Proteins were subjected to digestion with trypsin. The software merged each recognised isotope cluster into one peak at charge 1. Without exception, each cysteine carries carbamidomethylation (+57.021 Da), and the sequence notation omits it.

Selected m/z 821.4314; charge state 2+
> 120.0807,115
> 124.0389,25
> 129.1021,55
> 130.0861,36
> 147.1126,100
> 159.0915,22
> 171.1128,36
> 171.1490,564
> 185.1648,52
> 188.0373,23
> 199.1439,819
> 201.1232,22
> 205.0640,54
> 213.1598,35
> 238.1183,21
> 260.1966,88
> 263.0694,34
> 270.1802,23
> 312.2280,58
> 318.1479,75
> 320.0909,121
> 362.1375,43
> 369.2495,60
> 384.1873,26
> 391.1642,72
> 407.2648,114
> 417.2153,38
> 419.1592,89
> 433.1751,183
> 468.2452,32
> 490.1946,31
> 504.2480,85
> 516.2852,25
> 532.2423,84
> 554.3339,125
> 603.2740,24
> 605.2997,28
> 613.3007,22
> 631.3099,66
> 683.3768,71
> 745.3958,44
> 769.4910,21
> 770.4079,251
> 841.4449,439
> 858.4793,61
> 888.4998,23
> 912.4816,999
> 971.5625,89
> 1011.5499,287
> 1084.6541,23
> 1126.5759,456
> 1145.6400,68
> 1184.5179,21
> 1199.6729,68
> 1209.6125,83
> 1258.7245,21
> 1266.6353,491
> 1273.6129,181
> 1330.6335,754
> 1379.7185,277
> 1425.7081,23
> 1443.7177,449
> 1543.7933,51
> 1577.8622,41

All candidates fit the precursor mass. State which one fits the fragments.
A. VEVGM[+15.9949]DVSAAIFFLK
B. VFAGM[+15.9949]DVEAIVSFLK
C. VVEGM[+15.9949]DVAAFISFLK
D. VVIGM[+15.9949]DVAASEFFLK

Pick D, VVIGM[+15.9949]DVAASEFFLK. b and y ion matches: 5 for A, 3 for B, 6 for C and 18 for D.

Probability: 99%
Peak annotations:
y1: 147.1126
y2: 260.1966
y3: 407.2648
y4: 554.3339
y5: 683.3768
y6: 770.4079
y7: 841.4449
y8: 912.4816
y9: 1011.5499
y10: 1126.5759
y11: 1273.6129
y12: 1330.6335
y13: 1443.7177
b2: 199.1439
b3: 312.2280
b4: 369.2495
b5: 516.2852
b6: 631.3099
y1-H2O: 129.1021
y1-NH3: 130.0861
y11-CH4SO: 1209.6125
y12-CH4SO: 1266.6353
y13-CH4SO: 1379.7185
y13-H2O: 1425.7081
b6-H2O: 613.3007
a2: 171.1490
internal IG: 171.1128
internal VI-CO: 185.1648
internal GM[+15.9949]: 205.0640
internal VI: 213.1598
internal M[+15.9949]D: 263.0694
internal VIG: 270.1802
internal IGM[+15.9949]: 318.1479
internal GM[+15.9949]D: 320.0909
internal M[+15.9949]DV: 362.1375
internal VIGM[+15.9949]: 417.2153
internal GM[+15.9949]DV: 419.1592
internal IGM[+15.9949]D: 433.1751
imm. F: 120.0807